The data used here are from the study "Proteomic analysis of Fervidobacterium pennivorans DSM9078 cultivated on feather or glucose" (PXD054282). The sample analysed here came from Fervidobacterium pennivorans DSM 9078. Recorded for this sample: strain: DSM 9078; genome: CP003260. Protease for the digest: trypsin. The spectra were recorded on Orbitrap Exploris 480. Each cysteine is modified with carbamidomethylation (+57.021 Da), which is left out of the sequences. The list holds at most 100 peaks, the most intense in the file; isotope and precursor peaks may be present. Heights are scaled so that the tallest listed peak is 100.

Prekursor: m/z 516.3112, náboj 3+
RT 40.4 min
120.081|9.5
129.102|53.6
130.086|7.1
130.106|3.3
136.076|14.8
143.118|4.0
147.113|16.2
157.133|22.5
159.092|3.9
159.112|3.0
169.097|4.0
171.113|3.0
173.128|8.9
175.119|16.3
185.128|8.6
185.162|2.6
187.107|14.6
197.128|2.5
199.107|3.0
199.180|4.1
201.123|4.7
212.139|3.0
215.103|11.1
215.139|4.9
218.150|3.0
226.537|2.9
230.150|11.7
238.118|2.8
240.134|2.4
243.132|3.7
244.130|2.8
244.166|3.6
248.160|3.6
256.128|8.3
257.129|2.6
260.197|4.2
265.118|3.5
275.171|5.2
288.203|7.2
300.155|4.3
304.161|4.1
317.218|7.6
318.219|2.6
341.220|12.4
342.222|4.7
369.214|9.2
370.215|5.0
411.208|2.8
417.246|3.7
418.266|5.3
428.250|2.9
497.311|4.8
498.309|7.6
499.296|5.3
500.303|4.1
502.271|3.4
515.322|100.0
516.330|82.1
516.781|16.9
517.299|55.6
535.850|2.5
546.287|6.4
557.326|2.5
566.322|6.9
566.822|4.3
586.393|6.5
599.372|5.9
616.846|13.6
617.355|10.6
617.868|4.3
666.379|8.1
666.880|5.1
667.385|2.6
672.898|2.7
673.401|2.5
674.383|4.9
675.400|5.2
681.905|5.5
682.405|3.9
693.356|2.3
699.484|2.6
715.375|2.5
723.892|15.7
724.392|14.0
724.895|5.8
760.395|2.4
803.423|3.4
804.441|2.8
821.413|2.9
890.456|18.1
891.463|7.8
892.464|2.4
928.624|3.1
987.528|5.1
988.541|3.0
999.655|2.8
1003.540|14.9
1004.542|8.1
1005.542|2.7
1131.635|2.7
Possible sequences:
1) ALEYAATKLPIKTK (0.99)
Modifications: none; Elemental formula: C72H123N17O20; Monoisotopic mass: 1545.9130 Da; Intensity explained: 20%; Protein match: Large ribosomal subunit protein uL16 (rplP, H9UD90); Precursor neutral mass: 1545.912 Da
What each peak is:
- y1 +K, 147.113
- y2 +T, 248.160
- y5 +PIK, 586.393
- y8 +TKL, 928.624
- y9 +A, 999.655
- y10++ +A, 535.850
- y12++ +EY, 681.905
- b2 +AL, 185.128
- y1-H2O, 129.102
- y1-NH3, 130.086
- y2-H2O, 230.150
- y12-H2O++, 672.898
- a2, 157.133
- Y immonium, 136.076
- y1-H2O iso1, 130.106
- y12-H2O++ iso1, 673.401
- y12++ iso1, 682.405
Probable second peptide in the scan: VDVTKLSEKELER, charge 3, m/z 515.95; its peaks: y1 175.119, b2 215.103, y2 304.161, y3 417.246, y4 546.287, y5 674.383, y6 803.423, y7 890.456, y8 1003.540, y9 1131.635